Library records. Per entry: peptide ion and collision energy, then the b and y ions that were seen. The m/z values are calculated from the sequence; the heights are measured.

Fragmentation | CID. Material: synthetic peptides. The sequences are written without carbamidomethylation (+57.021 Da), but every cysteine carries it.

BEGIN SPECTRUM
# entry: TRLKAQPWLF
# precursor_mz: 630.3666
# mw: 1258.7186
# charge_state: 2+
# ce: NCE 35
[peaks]
[258.156, 3] "b2"; [279.170, 2] "y2"; [371.240, 2] "b3"; [398.245, 3] "b7++"; [465.250, 3] "y3"; [491.285, 28] "b8++"
[499.335, 11] "b4"; [547.827, 100] "b9++"; [562.302, 20] "y4"; [570.372, 7] "b5"; [690.361, 1] "y5"; [698.431, 49] "b6"
[795.484, 3] "b7"; [889.493, 1] "y7"; [981.563, 6] "b8"; [1002.577, 2] "y8"; [1094.647, 1] "b9"
END SPECTRUM

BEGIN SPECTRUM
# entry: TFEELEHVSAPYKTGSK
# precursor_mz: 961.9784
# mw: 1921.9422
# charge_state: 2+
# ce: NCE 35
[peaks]
[291.166, 2] "y3"; [378.166, 3] "b3"; [392.214, 12] "y4"; [507.209, 5] "b4"; [519.285, 1] "y10++"; [520.309, 7] "y5"
[572.269, 1] "b10++"; [587.814, 2] "y11++"; [620.293, 4] "b5"; [652.336, 6] "y12++"; [683.372, 3] "y6"; [708.878, 8] "y13++"
[749.335, 8] "b6"; [766.375, 2] "b13++"; [773.399, 16] "y14++"; [780.425, 67] "y7"; [816.899, 5] "b14++"; [837.920, 15] "y15++"
[845.410, 6] "b15++"; [851.462, 29] "y8"; [886.394, 42] "b7"; [888.926, 12] "b16++"; [911.455, 4] "y16++"; [938.494, 100] "y9"
[985.463, 68] "b8"; [1037.563, 41] "y10"; [1072.495, 27] "b9"; [1143.532, 40] "b10"; [1174.621, 64] "y11"; [1240.584, 1] "b11"
[1303.664, 27] "y12"; [1403.648, 9] "b12"; [1416.748, 7] "y13"; [1531.743, 15] "b13"; [1545.791, 3] "y14"; [1674.833, 2] "y15"
[1689.812, 2] "b15"
END SPECTRUM

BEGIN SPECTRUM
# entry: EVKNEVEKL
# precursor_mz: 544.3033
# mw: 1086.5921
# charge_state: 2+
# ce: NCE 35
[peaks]
[229.118, 6] "b2"; [244.658, 2] "y4++"; [260.197, 26] "y2"; [357.213, 4] "b3"; [389.239, 12] "y3"; [430.248, 39] "y7++"
[471.256, 13] "b4"; [478.756, 60] "b8++"; [479.782, 100] "y8++"; [488.308, 23] "y4"; [600.299, 18] "b5"; [617.350, 4] "y5"
[699.367, 9] "b6"; [731.393, 32] "y6"; [828.410, 21] "b7"; [859.488, 19] "y7"; [956.505, 6] "b8"; [958.557, 3] "y8"
END SPECTRUM

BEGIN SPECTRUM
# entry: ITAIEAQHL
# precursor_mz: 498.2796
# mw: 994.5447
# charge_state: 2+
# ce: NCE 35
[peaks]
[215.139, 29] "b2"; [269.161, 12] "y2"; [286.176, 10] "b3"; [355.695, 1] "y6++"; [391.214, 7] "y7++"; [397.219, 11] "y3"
[399.260, 22] "b4"; [432.732, 28] "b8++"; [441.738, 14] "y8++"; [468.257, 27] "y4"; [528.303, 9] "b5"; [597.299, 58] "y5"
[599.340, 5] "b6"; [710.383, 32] "y6"; [727.398, 7] "b7"; [781.420, 100] "y7"; [864.457, 4] "b8"; [882.468, 10] "y8"
END SPECTRUM

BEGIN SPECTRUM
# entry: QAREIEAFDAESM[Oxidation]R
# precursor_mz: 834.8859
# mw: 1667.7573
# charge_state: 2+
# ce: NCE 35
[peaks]
[409.186, 10] "y3"; [609.266, 61] "y5"; [657.288, 3] "y11++"; [724.293, 3] "y6"; [727.373, 16] "b6"; [735.338, 3] "y12++"
[770.857, 13] "y13++"; [798.410, 3] "b7"; [942.399, 16] "y8"; [945.479, 6] "b8"; [1060.506, 100] "b9"; [1071.441, 3] "y9"
[1260.585, 19] "b11"; [1313.568, 3] "y11"
END SPECTRUM

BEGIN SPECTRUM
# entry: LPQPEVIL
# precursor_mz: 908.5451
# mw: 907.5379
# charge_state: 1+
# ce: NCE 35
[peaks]
[339.203, 6] "b3"; [344.254, 1] "y3"; [436.255, 4] "b4"; [565.298, 10] "b5"; [570.350, 47] "y5"; [664.366, 84] "b6"
[698.408, 7] "y6"; [777.451, 100] "b7"; [795.461, 12] "y7"
END SPECTRUM

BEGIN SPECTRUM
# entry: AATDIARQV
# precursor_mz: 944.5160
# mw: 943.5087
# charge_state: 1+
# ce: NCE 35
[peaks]
[359.156, 3] "b4"; [402.246, 2] "y3"; [472.240, 3] "b5"; [473.283, 3] "y4"; [543.277, 4] "b6"; [586.367, 100] "y5"
[699.378, 29] "b7"; [701.394, 5] "y6"; [802.442, 2] "y7"; [827.437, 14] "b8"
END SPECTRUM

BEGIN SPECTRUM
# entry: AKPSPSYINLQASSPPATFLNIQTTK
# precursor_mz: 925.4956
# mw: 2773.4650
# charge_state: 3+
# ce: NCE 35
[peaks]
[349.208, 2] "y3"; [477.267, 3] "y4"; [590.351, 2] "y5"; [617.346, 3] "y11++"; [635.843, 3] "b12++"; [665.872, 100] "y12++"
[679.359, 3] "b13++"; [704.394, 10] "y6"; [709.388, 11] "y13++"; [722.875, 8] "b14++"; [731.372, 2] "b7"; [752.904, 4] "y14++"
[771.402, 3] "b15++"; [788.422, 2] "y15++"; [817.478, 6] "y7"; [819.928, 2] "b16++"; [844.456, 4] "b8"; [852.452, 3] "y16++"
[855.446, 3] "b17++"; [905.970, 2] "b18++"; [908.994, 3] "y17++"; [958.499, 2] "b9"; [964.546, 6] "y8"; [966.015, 4] "y18++"
[979.505, 2] "b19++"; [1036.047, 3] "b20++"; [1065.594, 6] "y9"; [1071.583, 6] "b10"; [1093.068, 2] "b21++"; [1136.631, 2] "y10"
[1147.605, 1] "y21++"; [1149.610, 5] "b22++"; [1196.131, 3] "y22++"; [1199.642, 4] "b11"; [1213.639, 5] "b23++"; [1233.684, 16] "y11"
[1270.679, 6] "b12"; [1288.174, 8] "y24++"; [1314.687, 3] "b25++"; [1330.737, 49] "y12"; [1357.711, 8] "b13"; [1417.769, 5] "y13"
[1444.743, 46] "b14"; [1504.801, 4] "y14"; [1575.838, 2] "y15"
END SPECTRUM

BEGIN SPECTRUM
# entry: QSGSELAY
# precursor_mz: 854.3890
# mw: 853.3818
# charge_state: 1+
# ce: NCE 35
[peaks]
[360.151, 1] "b4"; [366.202, 4] "y3"; [489.194, 13] "b5"; [495.245, 3] "y4"; [602.278, 39] "b6"; [639.298, 6] "y6"
[673.315, 100] "b7"; [726.330, 4] "y7"
END SPECTRUM

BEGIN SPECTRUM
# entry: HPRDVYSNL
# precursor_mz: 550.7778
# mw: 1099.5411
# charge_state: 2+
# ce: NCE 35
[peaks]
[235.119, 23] "b2"; [246.145, 11] "y2"; [253.627, 1] "b4++"; [303.161, 2] "b5++"; [333.177, 10] "y3"; [384.693, 13] "b6++"
[391.220, 1] "b3"; [428.209, 15] "b7++"; [482.248, 38] "y8++"; [485.230, 100] "b8++"; [496.240, 12] "y4"; [506.247, 19] "b4"
[595.309, 7] "y5"; [605.315, 22] "b5"; [710.336, 2] "y6"; [768.379, 35] "b6"; [855.411, 17] "b7"; [866.437, 27] "y7"
[963.489, 84] "y8"; [969.454, 6] "b8"
END SPECTRUM

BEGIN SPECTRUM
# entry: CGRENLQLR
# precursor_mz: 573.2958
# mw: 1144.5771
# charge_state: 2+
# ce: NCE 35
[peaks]
[175.119, 36] "y1"; [218.059, 8] "b2"; [252.105, 5] "b4++"; [288.203, 31] "y2"; [309.127, 3] "b5++"; [365.669, 13] "b6++"
[374.160, 44] "b3"; [386.719, 3] "y6++"; [416.262, 46] "y3"; [429.698, 21] "b7++"; [464.770, 26] "y7++"; [486.240, 26] "b8++"
[493.281, 15] "y8++"; [503.203, 31] "b4"; [529.346, 95] "y4"; [617.246, 28] "b5"; [643.389, 85] "y5"; [730.330, 51] "b6"
[772.431, 97] "y6"; [858.389, 100] "b7"; [928.532, 3] "y7"; [971.473, 100] "b8"
END SPECTRUM